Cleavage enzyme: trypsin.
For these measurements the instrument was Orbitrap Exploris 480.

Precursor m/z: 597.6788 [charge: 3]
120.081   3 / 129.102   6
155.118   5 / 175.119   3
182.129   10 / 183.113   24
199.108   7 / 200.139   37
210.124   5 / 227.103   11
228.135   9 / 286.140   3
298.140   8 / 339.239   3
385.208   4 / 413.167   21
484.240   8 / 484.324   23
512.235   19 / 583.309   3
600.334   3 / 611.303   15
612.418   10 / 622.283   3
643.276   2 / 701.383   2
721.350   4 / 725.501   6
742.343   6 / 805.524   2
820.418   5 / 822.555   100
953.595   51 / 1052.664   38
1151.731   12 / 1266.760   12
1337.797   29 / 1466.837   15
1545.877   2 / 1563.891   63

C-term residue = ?
Arginine, R.

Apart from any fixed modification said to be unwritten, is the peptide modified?
No reportable modification.

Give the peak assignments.
175.119 y1 | 484.324 y4 | 612.418 y5 | 725.501 y6 | 822.555 y7 | 953.595 y8 | 1052.664 y9 | 1151.731 y10 | 1266.760 y11 | 1337.797 y12 | 1466.837 y13 | 1563.891 y14 | 228.135 b2 | 805.524 y7-17 | 1545.877 y14-18 | 210.124 b2-18 | 622.283 b6-18 | 721.350 b7-18 | 820.418 b8-18 | 200.139 a2 | 199.108 int PE-28 | 227.103 int PE | 286.140 int ADV | 298.140 int PEA | 339.239 int PLK | 385.208 int ADVV | 413.167 int PEAD | 512.235 int PEADV | 611.303 int PEADVV

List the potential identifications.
{"QVPEADVVMPLKPVIR": "near certain, 99%"}

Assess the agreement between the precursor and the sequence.
Theoretical m/z 597.6781; mass error +1.2 ppm.

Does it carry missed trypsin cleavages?
Missed cleavages: none.